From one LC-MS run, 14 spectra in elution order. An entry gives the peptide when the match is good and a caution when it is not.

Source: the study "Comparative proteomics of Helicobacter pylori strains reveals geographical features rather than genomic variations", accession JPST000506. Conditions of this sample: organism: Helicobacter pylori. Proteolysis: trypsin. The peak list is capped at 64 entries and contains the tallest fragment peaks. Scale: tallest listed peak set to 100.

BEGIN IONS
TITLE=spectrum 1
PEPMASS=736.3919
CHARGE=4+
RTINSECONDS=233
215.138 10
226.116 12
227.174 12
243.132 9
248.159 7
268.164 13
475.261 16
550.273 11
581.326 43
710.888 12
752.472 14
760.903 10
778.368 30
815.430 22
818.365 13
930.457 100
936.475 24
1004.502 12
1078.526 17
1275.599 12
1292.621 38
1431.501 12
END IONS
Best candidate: DKKPAVILDLDETVLNTFDYAGYLTK
How sure: 60%
Assignments:
ion	m/z
int(LT)	215.14
b(2)-H2O	226.12
int(IL)	227.17
y(2)	248.16
int(PAV)	268.16
y(5)	581.33
b(13)-H2O^2+	710.89
b(7)	752.47
b(14)-NH3^2+	760.90
y(7)	815.43
y(8)	930.46
y(11)-NH3	1275.60
y(11)	1292.62

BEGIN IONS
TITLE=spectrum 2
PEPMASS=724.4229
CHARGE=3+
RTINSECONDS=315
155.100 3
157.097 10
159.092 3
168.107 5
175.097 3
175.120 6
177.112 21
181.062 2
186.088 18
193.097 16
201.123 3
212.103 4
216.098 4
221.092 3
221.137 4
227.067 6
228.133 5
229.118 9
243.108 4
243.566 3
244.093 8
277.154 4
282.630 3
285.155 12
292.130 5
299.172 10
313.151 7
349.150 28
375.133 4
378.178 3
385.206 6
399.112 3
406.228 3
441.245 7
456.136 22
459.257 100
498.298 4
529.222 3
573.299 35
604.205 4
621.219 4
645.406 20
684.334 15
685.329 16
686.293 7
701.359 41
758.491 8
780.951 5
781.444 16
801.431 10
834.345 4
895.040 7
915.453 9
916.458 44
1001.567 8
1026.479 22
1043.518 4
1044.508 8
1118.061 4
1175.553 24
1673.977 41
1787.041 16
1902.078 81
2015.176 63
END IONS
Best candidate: GVLDLLNFGLKNELASLAKR
How sure: 90%
Assignments:
ion	m/z
b(2)	157.10
y(1)	175.12
b(4)	385.21
b(5)	498.30
y(6)	645.41
y(7)	758.49
y(14)^2+	780.95
y(9)	1001.57
y(15)	1673.98
y(16)	1787.04
y(17)	1902.08
y(18)	2015.18

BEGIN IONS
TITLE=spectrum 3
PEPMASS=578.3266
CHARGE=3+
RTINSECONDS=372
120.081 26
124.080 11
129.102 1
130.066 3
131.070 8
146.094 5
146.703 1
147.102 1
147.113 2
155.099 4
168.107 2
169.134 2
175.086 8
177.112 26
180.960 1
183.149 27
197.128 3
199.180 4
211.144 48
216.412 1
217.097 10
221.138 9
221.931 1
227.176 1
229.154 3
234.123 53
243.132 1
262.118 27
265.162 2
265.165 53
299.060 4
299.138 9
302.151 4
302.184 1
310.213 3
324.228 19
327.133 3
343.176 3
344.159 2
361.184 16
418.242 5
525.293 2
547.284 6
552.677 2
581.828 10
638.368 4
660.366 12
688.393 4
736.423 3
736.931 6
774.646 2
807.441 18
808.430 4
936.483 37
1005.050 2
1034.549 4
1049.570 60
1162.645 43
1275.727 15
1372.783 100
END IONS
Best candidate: NFVPLILEFLERDK
How sure: 99%
Assignments:
ion	m/z
F immonium	120.08
y(1)-H2O	129.10
y(1)	147.11
int(VP-CO)	169.13
int(PL-CO)	183.15
int(VP)	197.13
int(LI-CO)	199.18
int(PL)	211.14
int(LI)	227.18
a(2)	234.12
int(LE)	243.13
b(2)	262.12
int(VPL)	310.21
int(PLI)	324.23
b(3)-H2O	343.18
b(3)-NH3	344.16
b(3)	361.18
y(3)	418.24
y(8)^2+	525.29
y(4)	547.28
y(9)^2+	581.83
y(10)^2+	638.37
y(5)	660.37
b(12)^2+	736.42
y(6)	807.44
y(6) isotope	808.43
y(7)	936.48
y(8)	1049.57
y(9)	1162.65
y(10)	1275.73
y(11)	1372.78

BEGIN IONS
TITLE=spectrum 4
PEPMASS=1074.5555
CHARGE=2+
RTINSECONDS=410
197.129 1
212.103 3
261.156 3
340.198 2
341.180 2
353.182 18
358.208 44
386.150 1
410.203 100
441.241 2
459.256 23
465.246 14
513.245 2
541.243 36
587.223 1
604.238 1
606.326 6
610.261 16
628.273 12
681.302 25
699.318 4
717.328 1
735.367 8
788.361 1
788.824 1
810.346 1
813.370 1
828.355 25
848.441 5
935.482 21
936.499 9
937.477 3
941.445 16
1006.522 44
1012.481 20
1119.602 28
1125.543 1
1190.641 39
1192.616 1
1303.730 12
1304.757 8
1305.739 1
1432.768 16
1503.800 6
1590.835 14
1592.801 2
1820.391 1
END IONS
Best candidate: QIQGMSAELAIASLEFTPNK
How sure: 99%
Assignments:
ion	m/z
int(PN)	212.10
y(2)	261.16
y(3)-H2O	340.20
y(3)-NH3	341.18
b(3)-NH3	353.18
y(3)	358.21
b(4)-NH3	410.20
y(4)-H2O	441.24
y(4)	459.26
b(5)-NH3	541.24
y(5)	606.33
b(6)-NH3	628.27
b(7)-NH3	699.32
y(6)	735.37
b(8)-NH3	828.36
y(8)	935.48
y(8) isotope	936.50
b(9)-NH3	941.45
y(9)	1006.52
b(10)-NH3	1012.48
y(10)	1119.60
y(11)	1190.64
y(12)	1303.73
y(13)	1432.77
y(14)	1503.80
y(15)	1590.84

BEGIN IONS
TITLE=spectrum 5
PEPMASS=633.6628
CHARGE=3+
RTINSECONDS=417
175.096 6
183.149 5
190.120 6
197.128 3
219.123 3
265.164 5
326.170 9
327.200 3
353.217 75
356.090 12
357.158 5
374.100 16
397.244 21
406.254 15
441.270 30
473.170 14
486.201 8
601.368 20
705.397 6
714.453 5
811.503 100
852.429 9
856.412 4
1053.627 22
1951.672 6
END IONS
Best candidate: C[Carbamidomethyl]TEVC[Carbamidomethyl]PVEIPLAELIR
How sure: 90%
Assignments:
ion	m/z
int(PV)	197.13
int(PVE)	326.17
int(VC[Carbamidomethyl]P)	357.16
y(7)-H2O^2+	397.24
y(7)^2+	406.25
int(EVC[Carbamidomethyl]P)	486.20
y(5)	601.37
y(12)^2+	705.40
y(6)	714.45
y(7)	811.50
y(9)	1053.63

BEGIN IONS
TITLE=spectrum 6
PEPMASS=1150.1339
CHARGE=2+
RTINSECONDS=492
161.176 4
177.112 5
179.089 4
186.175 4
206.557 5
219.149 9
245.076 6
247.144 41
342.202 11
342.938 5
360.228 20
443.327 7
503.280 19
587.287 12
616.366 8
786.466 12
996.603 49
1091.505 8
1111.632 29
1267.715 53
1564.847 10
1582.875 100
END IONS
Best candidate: FVLLDEPFAGVDPIAVIDIQK
How sure: 90%
Assignments:
ion	m/z
a(2)	219.15
int(DE)	245.08
b(2)	247.14
int(LLD)	342.20
b(3)	360.23
y(4)	503.28
int(PFAGVD)	587.29
y(5)	616.37
y(7)	786.47
y(9)	996.60
y(10)	1111.63
y(12)	1267.72
y(15)-H2O	1564.85
y(15)	1582.88

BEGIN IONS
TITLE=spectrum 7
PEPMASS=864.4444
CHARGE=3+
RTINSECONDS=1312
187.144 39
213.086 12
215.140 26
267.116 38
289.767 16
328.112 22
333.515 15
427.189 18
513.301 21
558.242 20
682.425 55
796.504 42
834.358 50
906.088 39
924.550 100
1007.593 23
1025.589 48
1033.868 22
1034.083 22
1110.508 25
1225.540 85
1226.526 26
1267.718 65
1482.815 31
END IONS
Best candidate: RLGLEILETLEVDYLEFC[Carbamidomethyl]NHK
How sure: 90%
Assignments:
ion	m/z
int(TL-CO)	187.14
int(TL)	215.14
b(9)^2+	513.30
y(4)	558.24
b(6)	682.43
y(6)	834.36
b(8)	924.55
b(9)-H2O	1007.59
b(9)	1025.59
y(8)	1110.51
y(9)	1225.54
y(9) isotope	1226.53
b(11)	1267.72

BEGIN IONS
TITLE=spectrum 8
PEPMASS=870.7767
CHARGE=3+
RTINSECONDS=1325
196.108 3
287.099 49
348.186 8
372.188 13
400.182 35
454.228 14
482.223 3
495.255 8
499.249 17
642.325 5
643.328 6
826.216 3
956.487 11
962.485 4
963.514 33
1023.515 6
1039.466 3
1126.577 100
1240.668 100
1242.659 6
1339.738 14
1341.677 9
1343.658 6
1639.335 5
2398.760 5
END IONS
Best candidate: LDQYYGVLAFVTNYPNLYDTLK
How sure: 60%
Assignments:
ion	m/z
y(8)	963.51
b(9)	1023.52
y(9)	1126.58
y(11)	1341.68
Apparently also in the isolation window: DGNLVIGLSNIFFSNK (2+), giving b(3) 287.10, y(3) 348.19, b(4) 400.18, y(4) 495.26, b(5) 499.25, y(5) 642.33, y(8) 956.49

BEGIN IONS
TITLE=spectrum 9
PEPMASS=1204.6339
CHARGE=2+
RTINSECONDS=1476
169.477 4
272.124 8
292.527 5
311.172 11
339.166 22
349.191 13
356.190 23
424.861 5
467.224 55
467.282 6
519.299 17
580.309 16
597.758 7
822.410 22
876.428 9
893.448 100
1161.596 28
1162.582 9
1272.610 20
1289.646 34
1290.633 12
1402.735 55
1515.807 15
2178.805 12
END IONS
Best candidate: [Gln->pyro-Glu]-QNIQLNQALIQSLENAQGLMAK
How sure: 90%
Assignments:
ion	m/z
a(3)	311.17
b(3)	339.17
y(3)	349.19
int(NIQ)	356.19
b(4)	467.22
y(5)	519.30
b(5)	580.31
b(7)	822.41
b(8)-NH3	876.43
b(8)	893.45
y(11)	1161.60
y(11) isotope	1162.58
y(12)	1289.65
y(12) isotope	1290.63
y(13)	1402.74
y(14)	1515.81

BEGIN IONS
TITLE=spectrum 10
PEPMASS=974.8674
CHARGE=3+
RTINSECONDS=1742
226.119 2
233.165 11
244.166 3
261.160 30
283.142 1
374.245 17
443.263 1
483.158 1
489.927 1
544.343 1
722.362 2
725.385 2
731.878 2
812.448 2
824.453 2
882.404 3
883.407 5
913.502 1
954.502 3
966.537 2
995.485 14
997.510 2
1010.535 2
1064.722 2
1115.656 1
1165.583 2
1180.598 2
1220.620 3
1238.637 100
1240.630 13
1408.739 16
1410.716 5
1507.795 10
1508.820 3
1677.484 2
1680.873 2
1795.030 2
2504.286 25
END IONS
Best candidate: LFILGESLGGVESLVGIPALMTHAC[Carbamidomethyl]IPK
How sure: 90%
Assignments:
ion	m/z
a(2)	233.17
y(2)	244.17
b(2)	261.16
b(3)	374.25
b(5)	544.34
y(6)	725.39
y(11)-H2O	1220.62
y(11)	1238.64
y(13)	1408.74
y(14)	1507.80
y(14) isotope	1508.82

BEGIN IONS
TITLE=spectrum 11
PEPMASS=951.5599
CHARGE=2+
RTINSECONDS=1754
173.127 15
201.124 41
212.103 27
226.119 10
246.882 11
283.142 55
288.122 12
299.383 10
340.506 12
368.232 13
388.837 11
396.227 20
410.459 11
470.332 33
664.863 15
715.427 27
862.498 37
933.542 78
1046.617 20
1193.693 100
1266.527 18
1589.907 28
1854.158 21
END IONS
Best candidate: SLLPNAIFIAFSGTPLLK
How sure: 90%
Assignments:
ion	m/z
a(2)	173.13
b(2)	201.12
int(PN)	212.10
int(PNA)	283.14
int(LPNA)	396.23
y(4)	470.33
y(7)	715.43
y(8)	862.50
y(9)	933.54
y(10)	1046.62
y(11)	1193.69

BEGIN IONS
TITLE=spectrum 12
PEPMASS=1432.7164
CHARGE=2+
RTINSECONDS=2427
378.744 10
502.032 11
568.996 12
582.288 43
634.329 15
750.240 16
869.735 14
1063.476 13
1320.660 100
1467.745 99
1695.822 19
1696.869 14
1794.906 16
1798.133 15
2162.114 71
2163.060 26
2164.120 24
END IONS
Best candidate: AWGLSSTPGNVVDIFGPSFNAINEMIK
How sure: 60%
Assignments:
ion	m/z
int(PGNVVD)	582.29
y(5)	634.33
y(12)	1320.66
y(13)	1467.75
y(15)	1695.82
y(16)	1794.91
y(20)	2162.11

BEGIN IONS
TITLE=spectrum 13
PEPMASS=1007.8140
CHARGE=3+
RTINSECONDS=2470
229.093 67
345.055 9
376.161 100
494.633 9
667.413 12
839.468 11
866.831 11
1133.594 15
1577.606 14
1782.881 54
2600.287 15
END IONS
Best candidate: NNFIGGGVFNDPFFQQFFGDLGDMIPK
How sure: 60%
Assignments:
ion	m/z
b(2)	229.09
b(3)	376.16
b(16)	1782.88

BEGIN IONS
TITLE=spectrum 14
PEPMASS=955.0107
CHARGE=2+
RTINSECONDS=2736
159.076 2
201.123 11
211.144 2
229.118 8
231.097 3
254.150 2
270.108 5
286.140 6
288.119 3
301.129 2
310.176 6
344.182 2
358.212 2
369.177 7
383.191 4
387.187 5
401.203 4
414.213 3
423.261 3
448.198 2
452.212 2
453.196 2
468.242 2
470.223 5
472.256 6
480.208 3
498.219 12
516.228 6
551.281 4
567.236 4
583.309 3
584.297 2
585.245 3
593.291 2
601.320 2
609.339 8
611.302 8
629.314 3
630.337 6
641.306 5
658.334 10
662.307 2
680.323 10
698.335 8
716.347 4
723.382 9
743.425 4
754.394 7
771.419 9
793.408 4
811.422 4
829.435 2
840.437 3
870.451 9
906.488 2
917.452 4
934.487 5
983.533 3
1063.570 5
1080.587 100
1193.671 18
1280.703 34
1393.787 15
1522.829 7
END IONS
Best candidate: DLGTELSLPLFNWLYK
How sure: 99%
Assignments:
ion	m/z
int(GT)	159.08
a(2)	201.12
int(LP)	211.14
b(2)	229.12
int(TE)	231.10
int(GTE-H2O)	270.11
b(3)	286.14
int(GTE)	288.12
int(NW)	301.13
y(2)	310.18
int(TEL)	344.18
int(PLF)	358.21
b(4)-H2O	369.18
b(4)	387.19
int(LGTE)	401.20
int(NWL)	414.21
y(3)	423.26
int(FNW)	448.20
int(PLFN)	472.26
b(5)-H2O	498.22
b(5)	516.23
a(6)	601.32
y(4)	609.34
b(6)-H2O	611.30
b(6)	629.31
int(PLFNW)	658.33
b(7)-H2O	698.34
b(7)	716.35
y(5)	723.38
int(PLFNWL)	771.42
b(8)-H2O	811.42
b(8)	829.44
y(6)	870.45
y(7)	983.53
y(8)-NH3	1063.57
y(8)	1080.59
y(9)	1193.67
y(10)	1280.70
y(11)	1393.79
y(12)	1522.83